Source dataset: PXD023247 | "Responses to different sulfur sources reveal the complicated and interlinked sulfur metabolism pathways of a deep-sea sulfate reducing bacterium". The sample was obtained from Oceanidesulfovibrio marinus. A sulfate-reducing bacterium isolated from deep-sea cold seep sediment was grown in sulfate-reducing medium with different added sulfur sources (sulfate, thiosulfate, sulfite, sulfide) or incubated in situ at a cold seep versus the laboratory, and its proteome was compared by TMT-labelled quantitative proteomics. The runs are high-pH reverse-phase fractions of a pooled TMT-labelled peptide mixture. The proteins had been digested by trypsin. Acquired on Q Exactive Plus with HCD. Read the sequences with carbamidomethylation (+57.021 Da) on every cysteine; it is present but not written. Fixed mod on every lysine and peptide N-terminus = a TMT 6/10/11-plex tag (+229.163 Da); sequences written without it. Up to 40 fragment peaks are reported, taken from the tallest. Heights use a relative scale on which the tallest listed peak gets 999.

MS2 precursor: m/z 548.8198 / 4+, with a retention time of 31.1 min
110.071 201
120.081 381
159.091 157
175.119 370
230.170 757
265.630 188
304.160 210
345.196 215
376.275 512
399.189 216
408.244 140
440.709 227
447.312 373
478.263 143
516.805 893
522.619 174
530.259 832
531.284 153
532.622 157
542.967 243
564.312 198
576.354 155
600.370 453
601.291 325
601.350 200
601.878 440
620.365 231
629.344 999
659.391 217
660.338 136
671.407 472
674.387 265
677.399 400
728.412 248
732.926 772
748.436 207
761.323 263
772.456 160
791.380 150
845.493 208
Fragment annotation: [(376.275, "y_1 +K"), (447.312, "y_2 +A"), (576.354, "y_3 +E"), (677.399, "y_4 +T"), (748.436, "y_5 +A"), (845.493, "y_6 +P"), (601.878, "y_7++ +K"), (659.391, "y_8++ +D"), (732.926, "y_9++ +F"), (345.196, "b_1 +N(+0.98)"), (629.344, "b_4 +GQV"), (728.412, "b_5 +V"), (674.387, "b_8++ +FDK"), (601.350, "a_4"), (399.189, "internal PATE"), (120.081, "Imm-F"), (230.170, "whole tag")]
Rank 1: N(+0.98)GQVVFDKPATEAK
Confidence: 99%
Runners-up: none
PTMs: deamidation on N1; Molecular formula: C90[13C]12H165N20[15N]3O29; Error: +2.0 ppm; Backbone bonds with an ion: 11 of 13; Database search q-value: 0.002; Measured neutral mass: 2191.250 Da